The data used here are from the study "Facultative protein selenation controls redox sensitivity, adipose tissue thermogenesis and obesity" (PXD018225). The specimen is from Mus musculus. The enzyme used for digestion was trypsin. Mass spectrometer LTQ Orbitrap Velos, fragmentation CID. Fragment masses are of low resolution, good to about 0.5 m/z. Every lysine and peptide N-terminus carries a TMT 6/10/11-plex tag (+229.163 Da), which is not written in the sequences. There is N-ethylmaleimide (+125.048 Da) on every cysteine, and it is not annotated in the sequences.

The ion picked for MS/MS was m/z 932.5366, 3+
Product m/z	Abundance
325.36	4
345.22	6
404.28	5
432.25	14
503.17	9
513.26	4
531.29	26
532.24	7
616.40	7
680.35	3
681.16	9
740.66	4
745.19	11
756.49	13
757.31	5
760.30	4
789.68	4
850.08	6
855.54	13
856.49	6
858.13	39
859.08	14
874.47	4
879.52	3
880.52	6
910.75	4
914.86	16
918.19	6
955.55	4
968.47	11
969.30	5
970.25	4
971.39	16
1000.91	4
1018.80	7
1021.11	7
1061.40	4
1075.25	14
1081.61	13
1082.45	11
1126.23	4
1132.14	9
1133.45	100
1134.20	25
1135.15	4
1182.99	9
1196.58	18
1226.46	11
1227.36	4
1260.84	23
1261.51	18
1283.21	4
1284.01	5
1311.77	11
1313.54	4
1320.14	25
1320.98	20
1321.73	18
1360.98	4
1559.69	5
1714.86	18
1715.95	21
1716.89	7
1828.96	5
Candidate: DSVPQVLLPEEEKLIIEETR
Assignment confidence: 99%
Alternative assignments: none close
Mods: only the fixed ones
Calculated mass: 2794.5734 Da
Matched intensity: 64%
Bond coverage: 14 of 19
Protein match: Rho guanine nucleotide exchange factor 6 (Arhgef6, Q8K4I3)
Protein's organism: Mus musculus
Precursor neutral mass: 2794.588 Da
Order not shown by the fragments: P4-Q5, P9-E10, E12-L14, T19-R20
Fragment matches:
* 345.22 = b1
* 404.28 = a2
* 432.25 = b2
* 503.17 = a3
* 513.26 = b3-H2O
* 531.29 = b3
* 532.24 = b3 isotope
* 680.35 = y9++
* 745.19 = y10++
* 756.49 = b5
* 757.31 = b5 isotope
* 760.30 = y6
* 855.54 = b6
* 858.13 = y12++
* 914.86 = y13++
* 968.47 = b7
* 969.30 = b7 isotope
* 971.39 = y14++
* 1018.80 = b14++
* 1075.25 = b15++
* 1081.61 = b8
* 1082.45 = b8 isotope
* 1132.14 = b16++
* 1133.45 = y17++
* 1182.99 = y18++
* 1196.58 = b17++
* 1226.46 = y19++
* 1260.84 = b18++
* 1714.86 = y12
* 1715.95 = y12 isotope